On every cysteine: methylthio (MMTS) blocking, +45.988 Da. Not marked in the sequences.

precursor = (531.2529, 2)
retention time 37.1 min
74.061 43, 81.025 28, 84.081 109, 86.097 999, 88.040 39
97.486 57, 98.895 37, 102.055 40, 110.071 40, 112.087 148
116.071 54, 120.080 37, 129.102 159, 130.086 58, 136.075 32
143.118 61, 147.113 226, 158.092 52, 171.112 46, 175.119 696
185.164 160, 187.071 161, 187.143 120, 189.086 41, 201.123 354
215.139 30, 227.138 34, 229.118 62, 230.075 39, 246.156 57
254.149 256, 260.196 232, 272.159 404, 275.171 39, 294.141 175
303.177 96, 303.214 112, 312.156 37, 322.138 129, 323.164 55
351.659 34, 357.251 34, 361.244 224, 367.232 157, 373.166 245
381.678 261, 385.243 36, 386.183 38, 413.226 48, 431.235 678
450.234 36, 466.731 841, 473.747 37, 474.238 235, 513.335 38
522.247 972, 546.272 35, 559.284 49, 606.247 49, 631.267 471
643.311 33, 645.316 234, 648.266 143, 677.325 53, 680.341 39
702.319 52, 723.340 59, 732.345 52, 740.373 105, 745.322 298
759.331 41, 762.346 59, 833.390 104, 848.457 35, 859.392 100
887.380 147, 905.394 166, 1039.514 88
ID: no peptide assigned
Measured neutral mass: 1060.491 Da

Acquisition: The sample derives from Saccharomyces cerevisiae. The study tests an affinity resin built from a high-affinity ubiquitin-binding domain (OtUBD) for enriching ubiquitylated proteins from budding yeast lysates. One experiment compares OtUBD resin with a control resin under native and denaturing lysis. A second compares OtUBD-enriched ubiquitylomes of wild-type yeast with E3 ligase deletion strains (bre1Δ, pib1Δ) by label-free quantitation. Sample details: material: whole cell lysate, affinity pulldown eluate; medium: YPD; time: mid-exponential phase. The protease here was trypsin. The measurements were made on Q Exactive.